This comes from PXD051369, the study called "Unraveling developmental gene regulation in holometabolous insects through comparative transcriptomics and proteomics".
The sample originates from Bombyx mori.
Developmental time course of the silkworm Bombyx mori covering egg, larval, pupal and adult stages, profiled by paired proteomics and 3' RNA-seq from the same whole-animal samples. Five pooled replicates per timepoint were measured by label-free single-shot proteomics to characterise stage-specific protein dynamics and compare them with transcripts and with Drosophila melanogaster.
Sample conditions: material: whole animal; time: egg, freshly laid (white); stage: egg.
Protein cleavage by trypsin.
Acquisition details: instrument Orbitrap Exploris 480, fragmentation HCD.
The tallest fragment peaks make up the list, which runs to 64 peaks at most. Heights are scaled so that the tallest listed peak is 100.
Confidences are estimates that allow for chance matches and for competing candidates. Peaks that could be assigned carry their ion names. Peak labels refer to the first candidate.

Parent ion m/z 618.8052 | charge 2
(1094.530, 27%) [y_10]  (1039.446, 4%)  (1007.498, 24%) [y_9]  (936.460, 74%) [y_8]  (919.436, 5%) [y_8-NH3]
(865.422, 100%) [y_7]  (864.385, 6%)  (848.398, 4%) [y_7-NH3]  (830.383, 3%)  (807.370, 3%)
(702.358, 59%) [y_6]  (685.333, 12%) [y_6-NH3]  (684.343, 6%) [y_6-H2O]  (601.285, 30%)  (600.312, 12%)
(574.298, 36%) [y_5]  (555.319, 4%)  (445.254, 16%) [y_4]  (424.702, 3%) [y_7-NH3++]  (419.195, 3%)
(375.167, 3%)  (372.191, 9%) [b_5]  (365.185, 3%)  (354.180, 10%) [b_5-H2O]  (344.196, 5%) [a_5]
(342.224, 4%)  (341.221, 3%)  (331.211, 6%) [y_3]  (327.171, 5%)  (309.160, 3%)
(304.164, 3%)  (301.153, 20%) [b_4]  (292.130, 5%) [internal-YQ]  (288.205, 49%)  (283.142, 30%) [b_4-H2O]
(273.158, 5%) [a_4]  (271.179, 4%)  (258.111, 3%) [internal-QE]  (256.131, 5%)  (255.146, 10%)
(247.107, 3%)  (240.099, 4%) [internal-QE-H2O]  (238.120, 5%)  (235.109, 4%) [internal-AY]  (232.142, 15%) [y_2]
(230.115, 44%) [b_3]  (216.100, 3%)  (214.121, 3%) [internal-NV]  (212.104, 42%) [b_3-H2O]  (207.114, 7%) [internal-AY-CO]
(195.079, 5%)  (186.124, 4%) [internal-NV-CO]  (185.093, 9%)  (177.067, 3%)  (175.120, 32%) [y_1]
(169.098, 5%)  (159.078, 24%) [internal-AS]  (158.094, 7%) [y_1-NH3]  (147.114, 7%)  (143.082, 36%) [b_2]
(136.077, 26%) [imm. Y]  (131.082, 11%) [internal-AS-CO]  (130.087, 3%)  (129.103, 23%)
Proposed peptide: AASAAYQENVGR, 0.99
Modified residues: none | Calculated monoisotopic mass: 1235.5895 Da | Precursor error: +5.2 ppm | Share of listed intensity explained: 76% | Bonds covered: 10 of 11 | Residues the ladder does not order: none